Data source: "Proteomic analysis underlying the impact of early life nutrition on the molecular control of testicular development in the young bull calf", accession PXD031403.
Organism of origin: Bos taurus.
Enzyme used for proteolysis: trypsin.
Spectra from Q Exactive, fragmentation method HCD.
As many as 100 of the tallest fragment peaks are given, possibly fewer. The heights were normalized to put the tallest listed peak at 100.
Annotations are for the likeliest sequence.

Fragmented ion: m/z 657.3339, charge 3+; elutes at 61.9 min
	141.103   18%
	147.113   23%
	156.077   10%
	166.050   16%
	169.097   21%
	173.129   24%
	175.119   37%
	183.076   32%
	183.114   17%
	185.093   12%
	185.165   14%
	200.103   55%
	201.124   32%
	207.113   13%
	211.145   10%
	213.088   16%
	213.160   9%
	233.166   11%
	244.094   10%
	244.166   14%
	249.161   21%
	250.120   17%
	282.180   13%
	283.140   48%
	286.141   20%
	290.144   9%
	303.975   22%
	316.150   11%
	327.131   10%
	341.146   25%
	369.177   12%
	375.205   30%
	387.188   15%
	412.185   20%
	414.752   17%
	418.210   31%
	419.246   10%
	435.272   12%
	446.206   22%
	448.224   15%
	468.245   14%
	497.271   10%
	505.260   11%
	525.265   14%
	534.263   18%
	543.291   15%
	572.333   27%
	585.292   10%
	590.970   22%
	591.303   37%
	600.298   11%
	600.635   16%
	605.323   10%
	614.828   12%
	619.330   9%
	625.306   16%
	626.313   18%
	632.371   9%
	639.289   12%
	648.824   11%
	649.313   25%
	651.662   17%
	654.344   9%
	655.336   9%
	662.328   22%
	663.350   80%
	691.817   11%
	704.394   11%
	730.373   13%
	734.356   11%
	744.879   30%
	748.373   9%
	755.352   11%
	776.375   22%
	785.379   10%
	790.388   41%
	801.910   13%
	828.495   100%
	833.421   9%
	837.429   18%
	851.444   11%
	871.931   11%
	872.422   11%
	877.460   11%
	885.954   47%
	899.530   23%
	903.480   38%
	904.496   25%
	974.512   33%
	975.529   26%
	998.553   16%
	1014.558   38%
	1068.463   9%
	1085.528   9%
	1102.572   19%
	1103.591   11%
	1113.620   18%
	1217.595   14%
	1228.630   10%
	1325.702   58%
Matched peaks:
y1 175.119
y3 435.272
y4 572.333
y8 998.553
y10 1228.630
y10²⁺ 614.828
y11 1325.702
y11²⁺ 663.350
y12²⁺ 744.879
y13²⁺ 801.910
y14²⁺ 837.429
y15²⁺ 885.954
y15³⁺ 590.970
b2 200.103
y11-H2O²⁺ 654.344
b2-NH3 183.076
parent-NH3³⁺ 651.662
PAN internal 283.140
PANY internal 446.206
y15³⁺ iso1 591.303
Putative peptide: AQPANYPTEGQQLHFLR
Certainty: very strong
PTMs: none; Calculated mass: 1968.9806 Da; Intensity explained: 30%; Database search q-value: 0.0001; Organism: Bos taurus; Residues the ladder does not order: A1-Q2, T8-E9, G10-L13, F15-L16
Likely interfering peptide: VTVDAPVSSVALR (2+), giving b2 201.124, y6 632.371, y8 828.495, y9 899.530, y10 1014.558, y11 1113.620